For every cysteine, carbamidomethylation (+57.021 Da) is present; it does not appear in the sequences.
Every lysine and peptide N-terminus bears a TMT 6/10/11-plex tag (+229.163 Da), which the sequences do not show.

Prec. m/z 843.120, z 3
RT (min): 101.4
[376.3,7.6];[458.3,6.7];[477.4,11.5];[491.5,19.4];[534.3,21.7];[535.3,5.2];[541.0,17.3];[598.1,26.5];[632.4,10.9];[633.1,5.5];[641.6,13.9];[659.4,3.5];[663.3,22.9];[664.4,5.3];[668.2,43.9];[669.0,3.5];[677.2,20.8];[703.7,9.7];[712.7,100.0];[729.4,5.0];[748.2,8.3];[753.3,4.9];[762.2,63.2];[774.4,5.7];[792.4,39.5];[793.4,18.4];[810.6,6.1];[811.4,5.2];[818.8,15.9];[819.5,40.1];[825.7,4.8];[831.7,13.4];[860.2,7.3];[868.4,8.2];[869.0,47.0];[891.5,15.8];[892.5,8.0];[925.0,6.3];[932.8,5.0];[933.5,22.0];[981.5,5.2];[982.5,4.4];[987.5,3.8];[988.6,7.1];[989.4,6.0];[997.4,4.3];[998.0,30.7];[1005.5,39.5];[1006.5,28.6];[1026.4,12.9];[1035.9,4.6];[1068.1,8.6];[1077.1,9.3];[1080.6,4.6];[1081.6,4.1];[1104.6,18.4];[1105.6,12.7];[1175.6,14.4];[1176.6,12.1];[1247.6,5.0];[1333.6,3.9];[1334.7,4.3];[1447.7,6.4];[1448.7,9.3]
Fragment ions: 376.3 -> y1, 458.3 -> b2, 477.4 -> y2, 491.5 -> b7++, 534.3 -> y3, 535.3 -> y3 iso1, 541.0 -> b8++, 598.1 -> b9++, 632.4 -> b10-H2O++, 641.6 -> b10++, 663.3 -> y4, 664.4 -> y4 iso1, 677.2 -> b11++, 712.7 -> b12++, 729.4 -> b5, 762.2 -> b13++, 792.4 -> y5, 793.4 -> y5 iso1, 818.8 -> b14++, 868.4 -> b15++, 891.5 -> y6, 892.5 -> y6 iso1, 933.5 -> b16++, 981.5 -> b7, 987.5 -> y7-H2O, 997.4 -> b17++, 1005.5 -> y7, 1006.5 -> y7 iso1, 1026.4 -> b18++ or y18-H2O++, 1080.6 -> b8, 1104.6 -> y8, 1105.6 -> y8 iso1, 1175.6 -> y9, 1333.6 -> y11, 1334.7 -> b11-H2O, 1447.7 -> y12
Putative peptide: IDSIADHVNSAAVNVEEGTK
Confidence in the match: 0.99
Elemental formula: C102[13C]8H181N27[15N]2O38
Matched intensity: 67%
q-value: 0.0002
Source protein: Syntaxin-17 (STX17, P56962)
Location: 200-219
Protein's organism: Homo sapiens
Measured neutral mass: 2526.338 Da

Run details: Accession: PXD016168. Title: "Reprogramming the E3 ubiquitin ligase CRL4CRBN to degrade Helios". Source organism: Homo sapiens. The sample: run type: fraction series; strain: Jurkat; material: cells; health: T-cell acute lymphoblastic leukemia cell line; time: 4 hours; tmt channels: vehicle (DMSO) x3, ALV1 1 µM, ALV2 1 µM; fraction: 4. Digest: trypsin. The fragmentation method was CID, and the measurements were made on Orbitrap Fusion Lumos. Fragment masses are of low resolution, good to about 0.5 m/z.